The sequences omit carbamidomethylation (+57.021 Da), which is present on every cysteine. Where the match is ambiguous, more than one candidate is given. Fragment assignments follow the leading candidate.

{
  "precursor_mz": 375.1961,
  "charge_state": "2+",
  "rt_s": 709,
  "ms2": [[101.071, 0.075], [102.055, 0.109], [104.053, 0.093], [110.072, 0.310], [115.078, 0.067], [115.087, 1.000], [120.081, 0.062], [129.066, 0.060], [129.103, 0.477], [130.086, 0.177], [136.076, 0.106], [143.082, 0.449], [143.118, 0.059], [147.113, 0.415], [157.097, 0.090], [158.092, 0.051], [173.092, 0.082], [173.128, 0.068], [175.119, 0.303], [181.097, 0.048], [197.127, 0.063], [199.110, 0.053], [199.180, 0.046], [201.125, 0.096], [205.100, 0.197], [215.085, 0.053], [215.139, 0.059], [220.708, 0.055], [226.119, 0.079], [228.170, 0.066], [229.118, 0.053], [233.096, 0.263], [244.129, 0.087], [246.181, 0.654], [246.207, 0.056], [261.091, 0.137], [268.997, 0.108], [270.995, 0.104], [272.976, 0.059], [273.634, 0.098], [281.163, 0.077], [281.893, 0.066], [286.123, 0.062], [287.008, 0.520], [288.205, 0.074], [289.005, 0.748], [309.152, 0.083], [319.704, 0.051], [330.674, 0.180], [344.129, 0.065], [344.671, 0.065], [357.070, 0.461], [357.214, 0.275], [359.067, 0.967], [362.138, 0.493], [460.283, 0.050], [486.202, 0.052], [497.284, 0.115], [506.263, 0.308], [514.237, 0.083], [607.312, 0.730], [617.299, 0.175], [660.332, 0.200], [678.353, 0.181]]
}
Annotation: 102.06 immonium E | 104.05 immonium M | 115.09 a2 | 129.10 y1-18 | 130.09 y1-17 | 143.08 b2 | 147.11 y1 | 226.12 b3-18 | 228.17 y2-18 | 244.13 b3 | 246.18 y2 | 330.67 y6-18(2+) | 344.13 TME-18 internal | 357.21 y3-18 | 362.14 TME internal | 486.20 b5-18 | 506.26 y4 | 607.31 y5 | 660.33 y6-18 | 678.35 y6
Putative IDs: {"AATMEVK": "98%"}
Mods: none
Monoisotopic mass: 748.3789 Da
Precursor error: -1.7 ppm
Explained intensity: 48%
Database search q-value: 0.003
Neutral mass: 748.378 Da
Stretches of unproven order: M4-E5

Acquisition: The digest was prepared with trypsin. Instrument = Q Exactive.